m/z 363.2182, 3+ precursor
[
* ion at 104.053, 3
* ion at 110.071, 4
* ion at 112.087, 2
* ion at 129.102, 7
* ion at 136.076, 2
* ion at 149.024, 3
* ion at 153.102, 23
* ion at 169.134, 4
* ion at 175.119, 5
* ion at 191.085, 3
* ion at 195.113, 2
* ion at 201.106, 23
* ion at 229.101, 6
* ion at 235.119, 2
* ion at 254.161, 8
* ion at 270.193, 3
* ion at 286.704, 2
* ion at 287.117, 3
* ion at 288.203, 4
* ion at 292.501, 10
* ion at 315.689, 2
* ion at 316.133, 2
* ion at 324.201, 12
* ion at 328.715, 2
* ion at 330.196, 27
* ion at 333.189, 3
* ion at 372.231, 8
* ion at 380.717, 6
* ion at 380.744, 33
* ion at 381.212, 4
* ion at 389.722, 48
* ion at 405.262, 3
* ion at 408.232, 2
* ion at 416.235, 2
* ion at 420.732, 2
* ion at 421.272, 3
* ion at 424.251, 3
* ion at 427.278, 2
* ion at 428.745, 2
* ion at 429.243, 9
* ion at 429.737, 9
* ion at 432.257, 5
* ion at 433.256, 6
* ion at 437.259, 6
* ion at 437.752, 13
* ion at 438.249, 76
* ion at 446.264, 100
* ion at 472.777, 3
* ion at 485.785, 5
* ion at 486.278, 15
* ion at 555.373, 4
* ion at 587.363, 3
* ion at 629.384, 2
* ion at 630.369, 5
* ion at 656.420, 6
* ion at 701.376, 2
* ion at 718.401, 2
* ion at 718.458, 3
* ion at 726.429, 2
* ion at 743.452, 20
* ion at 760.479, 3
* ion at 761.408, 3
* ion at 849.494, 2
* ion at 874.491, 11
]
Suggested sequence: VPMSTKRRL (near certain, 99%)
Modified residues: none; Elemental formula: C46H86N16O12S; Theoretical neutral mass: 1086.6332 Da; Explained intensity: 51%; Bonds covered: 5 of 8; Protein: Host cell factor C1 regulator 1 (HCFC1R1, Q9NWW0); Taxon: Homo sapiens; Order not shown by the fragments: S4-T5, K6-R7, R8-L9
Identified fragments: 104.053 is imm(M); 112.087 is imm(R-NH3); 169.134 is a(2); 201.106 is int PM-CO; 229.101 is int PM; 270.193 is y(2)-H2O; 286.704 is y(4)^2; 288.203 is y(2); 316.133 is int PMS; 328.715 is y(5)-NH3^2; 330.196 is y(8)^3; 372.231 is y(6)-NH3^2; 380.744 is y(6)^2; 427.278 is y(3)-NH3; 437.259 is y(7)-H2O^2; 437.752 is y(7)-NH3^2; 446.264 is y(7)^2; 485.785 is y(8)-H2O^2; 486.278 is y(8)-NH3^2; 555.373 is y(4)-NH3; 656.420 is y(5)-NH3; 701.376 is int PMSTKR; 743.452 is y(6)-NH3; 760.479 is y(6); 874.491 is y(7)-NH3

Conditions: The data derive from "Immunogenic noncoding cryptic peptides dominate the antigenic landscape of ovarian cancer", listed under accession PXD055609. Origin (species): Homo sapiens. Sample conditions: clinical group: metastatic ovarian cancer; extract: HLA class I immunopeptidome. The experiment did not involve protease digestion of the sample. Fragmentation by HCD; spectra measured on Orbitrap Eclipse.